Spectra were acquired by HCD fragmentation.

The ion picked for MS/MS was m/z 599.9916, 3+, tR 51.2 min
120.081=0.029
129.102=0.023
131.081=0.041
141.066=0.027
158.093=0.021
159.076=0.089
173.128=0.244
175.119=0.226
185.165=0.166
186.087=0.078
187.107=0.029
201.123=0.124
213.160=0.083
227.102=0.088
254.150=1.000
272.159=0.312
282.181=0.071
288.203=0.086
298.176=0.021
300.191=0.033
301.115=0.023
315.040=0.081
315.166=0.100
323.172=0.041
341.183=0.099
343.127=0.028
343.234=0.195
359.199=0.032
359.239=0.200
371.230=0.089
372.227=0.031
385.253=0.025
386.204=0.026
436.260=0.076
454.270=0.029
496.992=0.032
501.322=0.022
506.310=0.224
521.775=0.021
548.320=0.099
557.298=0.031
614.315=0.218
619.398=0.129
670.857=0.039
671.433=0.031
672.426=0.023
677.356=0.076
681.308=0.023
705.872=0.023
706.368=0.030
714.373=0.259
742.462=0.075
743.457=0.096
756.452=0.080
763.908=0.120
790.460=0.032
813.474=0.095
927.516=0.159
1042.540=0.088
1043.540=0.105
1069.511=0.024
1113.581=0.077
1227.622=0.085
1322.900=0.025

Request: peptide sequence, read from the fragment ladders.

With a charge of 3+, the precursor at m/z 599.9916 amounts to 1796.953 Da as a neutral molecule.

With water plus a proton (19.018) as the starting point, the y ladder from the C-terminus reads:
y1 175.119: +156.101 = R
y2 288.203: +113.084 = L/I
y3 359.239: +71.036 = A
y4 506.310: +147.071 = F
y5 619.398: +113.088 = L/I
y6 756.452: +137.054 = H
y7 813.474: +57.022 = G
y8 927.516: +114.042 = N
y9 1042.540: +115.024 = D
y10 1113.581: +71.041 = A
y11 1227.622: +114.041 = N
Between the last y ion and the whole peptide (MH+): 570.34 = residues left unassigned

The b series goes from the N-terminus, and its starting value is a proton (1.007):
b2 159.076: +158.069 = a gap that fits A + S, or G + T (order open)
b3 272.159: +113.083 = L/I
b4 371.230: +99.071 = V

Given the precursor mass, the b ion at 371.230 and the y ion at 1227.622 break bonds that are 200.12 apart: a gap that fits L/I + S, or T + V (order open)

From these steps alone: [158.069 Da]LV[200.12 Da]NADNGHLFALR. Mass does not tell L from I, so L stands for either.

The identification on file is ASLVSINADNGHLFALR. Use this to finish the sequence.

- AS: calculated 158.069, observed 158.069
- SI: calculated 200.116, observed 200.12
Calculated mass 1796.953 Da; observed 1796.953 Da.

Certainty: very high, 99%
Ion assignments: imm F at 120.081, a2 at 131.081, b2-H2O at 141.066, y1-NH3 at 158.093, b2 at 159.076, SL-CO internal at 173.128, y1 at 175.119, LV-CO internal at 185.165, NA internal at 186.087, VS internal at 187.107, SL internal at 201.123, LV internal at 213.160, b3-H2O at 254.150, b3 at 272.159, SLV-H2O internal at 282.181, y2 at 288.203, SLV internal at 300.191, NAD internal at 301.115, SIN internal at 315.166, a4 at 343.234, y3 at 359.239, b4 at 371.230, SINA internal at 386.204, y4 at 506.310, y9++ at 521.775, y10++ at 557.298, y11++ at 614.315, y5 at 619.398, y12++ at 670.857, y13++ at 714.373, y6 at 756.452, y14++ at 763.908, y7 at 813.474, y8 at 927.516, y9 at 1042.540, y9 M+1 at 1043.540, y10 at 1113.581, y11 at 1227.622